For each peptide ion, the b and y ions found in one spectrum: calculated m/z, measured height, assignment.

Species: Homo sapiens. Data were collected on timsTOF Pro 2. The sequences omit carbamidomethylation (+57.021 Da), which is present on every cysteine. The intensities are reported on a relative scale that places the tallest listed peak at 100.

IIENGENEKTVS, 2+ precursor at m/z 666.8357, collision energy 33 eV
863.411:88 (y8);
977.453:92 (y9);
1027.505:59 (b9);
1106.496:100 (y10);
1128.553:56 (b10)

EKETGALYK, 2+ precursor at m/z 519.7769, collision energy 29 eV
310.176:69 (y2);
387.187:66 (b3);
423.260:77 (y3);
551.319:79 (y5);
652.366:80 (y6);
729.378:71 (b7);
781.409:100 (y7);
892.441:52 (b8)

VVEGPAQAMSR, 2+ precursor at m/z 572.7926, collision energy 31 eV
262.151:23 (y2);
328.187:40 (b3);
385.208:17 (b4);
393.191:48 (y3);
464.229:100 (y4);
592.287:23 (y5);
663.324:34 (y6);
681.357:49 (b7);
760.377:61 (y7);
817.398:49 (y8);
946.441:80 (y9);
1045.510:25 (y10)

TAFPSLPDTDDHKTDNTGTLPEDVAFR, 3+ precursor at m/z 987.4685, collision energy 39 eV
492.293:94 (y4);
617.329:62 (b6);
829.409:40 (b8);
833.415:59 (y7);
1172.538:71 (y21++);
1235.056:76 (b23++);
1319.659:100 (y12);
1394.657:73 (y25++);
1425.664:23 (b13)

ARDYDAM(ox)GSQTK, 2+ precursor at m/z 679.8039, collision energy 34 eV
376.219:100 (y3);
621.263:57 (b5);
692.300:51 (b6);
738.345:36 (y7);
1111.447:55 (b10)

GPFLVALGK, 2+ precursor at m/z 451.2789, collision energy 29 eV
302.150:60 (b3);
317.218:60 (y3);
388.255:52 (y4);
415.234:53 (b4);
487.324:79 (y5);
600.408:69 (y6);
747.476:100 (y7)

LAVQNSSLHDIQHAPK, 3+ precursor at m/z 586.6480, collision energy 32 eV
244.166:100 (y2);
284.197:42 (b3);
315.203:42 (y3);
673.844:42 (y12++);
693.404:84 (y6);
737.873:65 (y13++);
787.408:32 (y14++);
808.431:43 (y7);
813.446:35 (b8);
945.490:52 (y8);
1065.532:45 (b10);
1145.606:19 (y10)

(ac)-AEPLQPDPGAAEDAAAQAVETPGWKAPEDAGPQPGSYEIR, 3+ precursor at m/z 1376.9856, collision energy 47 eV
453.234:42 (b4);
581.293:93 (b5);
667.341:31 (y5);
821.415:53 (y7);
890.425:42 (b8);
1028.000:17 (y19++);
1103.548:17 (y10);
1143.045:100 (y21++);
1174.585:63 (y11);
1333.591:26 (b13);
1363.164:49 (y26++);
1668.792:84 (y33++);
1674.761:11 (b17)

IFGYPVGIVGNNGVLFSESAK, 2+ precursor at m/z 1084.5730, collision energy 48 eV
305.182:74 (y3);
434.225:55 (y4);
521.257:72 (y5);
578.297:91 (b5);
668.325:6 (y6);
677.366:81 (b6);
781.409:55 (y7);
847.471:100 (b8);
937.499:32 (y9);
946.540:38 (b9);
1051.542:52 (y10);
1165.585:45 (y11);
1222.606:70 (y12);
1231.647:41 (b12);
1321.675:40 (y13);
1387.737:6 (b14);
1434.759:49 (y14);
1491.780:60 (y15);
1590.849:38 (y16);
1687.901:12 (y17)

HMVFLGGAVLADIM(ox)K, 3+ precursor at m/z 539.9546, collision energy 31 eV
368.175:100 (b3);
522.259:56 (y4);
593.296:67 (y5);
685.349:70 (b6);
706.380:65 (y6);
742.370:62 (b7);
805.449:72 (y7);
813.408:67 (b8);
912.476:53 (b9);
1103.613:48 (y11)

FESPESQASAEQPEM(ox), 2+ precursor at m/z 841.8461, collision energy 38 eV
392.149:79 (y3);
590.246:54 (b5);
649.250:100 (y5);
720.287:47 (y6);
805.336:67 (b7);
878.356:57 (y8);
1163.485:64 (b11);
1291.544:31 (b12)

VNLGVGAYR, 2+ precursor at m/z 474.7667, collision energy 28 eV
327.203:71 (b3);
384.224:73 (b4);
466.241:62 (y4);
565.309:36 (y5);
622.331:47 (y6);
735.415:63 (y7);
849.458:100 (y8)

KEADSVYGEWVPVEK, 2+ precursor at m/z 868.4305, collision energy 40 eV
276.155:96 (y2);
375.224:42 (y3);
444.209:13 (b4);
472.277:100 (y4);
571.345:62 (y5);
630.309:85 (b6);
757.424:68 (y6);
793.373:46 (b7);
850.394:52 (b8);
943.488:35 (y8);
1106.552:50 (y9);
1264.584:35 (b11);
1407.679:8 (y12)